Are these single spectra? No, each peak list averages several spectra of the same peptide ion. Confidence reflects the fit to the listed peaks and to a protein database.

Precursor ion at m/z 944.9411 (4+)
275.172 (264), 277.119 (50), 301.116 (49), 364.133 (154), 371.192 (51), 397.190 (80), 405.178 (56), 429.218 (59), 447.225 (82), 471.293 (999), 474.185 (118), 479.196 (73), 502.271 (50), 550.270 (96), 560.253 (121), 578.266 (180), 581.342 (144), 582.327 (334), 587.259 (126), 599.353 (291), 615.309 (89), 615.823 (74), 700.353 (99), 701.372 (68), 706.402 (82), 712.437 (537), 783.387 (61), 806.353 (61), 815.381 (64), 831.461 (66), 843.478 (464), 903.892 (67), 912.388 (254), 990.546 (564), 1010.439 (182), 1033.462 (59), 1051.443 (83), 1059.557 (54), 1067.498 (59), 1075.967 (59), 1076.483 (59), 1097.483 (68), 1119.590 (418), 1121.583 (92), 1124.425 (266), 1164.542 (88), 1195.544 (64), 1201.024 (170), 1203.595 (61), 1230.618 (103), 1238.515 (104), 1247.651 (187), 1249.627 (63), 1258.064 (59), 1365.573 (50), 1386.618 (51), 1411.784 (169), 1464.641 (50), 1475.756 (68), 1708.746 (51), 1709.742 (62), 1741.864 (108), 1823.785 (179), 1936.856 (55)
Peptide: YSMPVPMM[Oxidation]NIIN[Deamidated]GGEHADNNVDIQEFMIQPVGAK
Certainty: tentative, 40%
Close rivals: YSMPVPMMNIIN[Deamidated]GGEH[Oxidation]ADNNVDIQEFMIQPVGAK [speculative, 10%]; YSMPVPMM[Oxidation]N[Deamidated]IINGGEHADNNVDIQEFMIQPVGAK [speculative, 10%]; YSMPVPMM[Oxidation]NIINGGEHADN[Deamidated]NVDIQEFMIQPVGAK [speculative, 10%]
The doubt is over which residue is modified.
Peak annotations for the first candidate: 275.17 is y3, 277.12 is internal-EF, 301.12 is internal-ADN, 364.13 is b3-18, 371.19 is internal-IQE, 405.18 is internal-QEF, 471.29 is y5, 479.20 is b4, 550.27 is a5, 560.25 is b5-18, 578.27 is b5, 582.33 is y6-17, 599.35 is y6, 712.44 is y7, 806.35 is b7, 843.48 is y8, 990.55 is y9, 1119.59 is y10, 1230.62 is y11-17, 1247.65 is y11, 1475.76 is y13

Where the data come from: The origin of the sample is Escherichia coli. Spectra were acquired by HCD fragmentation.